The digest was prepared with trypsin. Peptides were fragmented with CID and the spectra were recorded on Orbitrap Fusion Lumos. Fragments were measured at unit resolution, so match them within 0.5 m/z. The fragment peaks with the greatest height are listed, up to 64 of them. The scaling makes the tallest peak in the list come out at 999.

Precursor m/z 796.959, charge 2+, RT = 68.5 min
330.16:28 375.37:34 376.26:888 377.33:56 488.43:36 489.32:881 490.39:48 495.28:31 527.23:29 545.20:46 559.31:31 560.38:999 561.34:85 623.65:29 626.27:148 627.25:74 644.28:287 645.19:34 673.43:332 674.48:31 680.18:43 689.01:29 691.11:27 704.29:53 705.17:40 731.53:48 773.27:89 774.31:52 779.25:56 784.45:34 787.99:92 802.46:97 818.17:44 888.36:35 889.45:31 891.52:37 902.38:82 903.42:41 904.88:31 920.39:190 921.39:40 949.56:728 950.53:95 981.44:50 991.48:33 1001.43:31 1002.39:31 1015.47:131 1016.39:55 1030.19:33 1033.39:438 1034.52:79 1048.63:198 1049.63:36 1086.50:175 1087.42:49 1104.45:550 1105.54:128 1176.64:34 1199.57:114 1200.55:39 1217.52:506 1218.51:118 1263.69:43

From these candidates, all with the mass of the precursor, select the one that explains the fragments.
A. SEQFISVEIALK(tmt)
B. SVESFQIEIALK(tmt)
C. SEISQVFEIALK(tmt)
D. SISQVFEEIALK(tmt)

Choice C, SEISQVFEIALK(tmt).

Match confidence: very strong, 99%
Peak assignments: b3 at 330.16, y1 at 376.26, y1 13C at 377.33, y2 at 489.32, y2 13C at 490.39, b5-H2O at 527.23, b5 at 545.20, y3 at 560.38, y3 13C at 561.34, b6-H2O at 626.27, b6 at 644.28, b6 13C at 645.19, y4 at 673.43, y4 13C at 674.48, y10 2+ at 689.01, b7-H2O at 773.27, y5-H2O at 784.45, prec-H2O 2+ at 787.99, y5 at 802.46, b8-H2O at 902.38, b8 at 920.39, b8 13C at 921.39, y6 at 949.56, y6 13C at 950.53, b9-H2O at 1015.47, b9 at 1033.39, b9 13C at 1034.52, y7 at 1048.63, y7 13C at 1049.63, b10-H2O at 1086.50, b10 at 1104.45, b10 13C at 1105.54, y8 at 1176.64, b11-H2O at 1199.57, b11 at 1217.52, b11 13C at 1218.51, y9 at 1263.69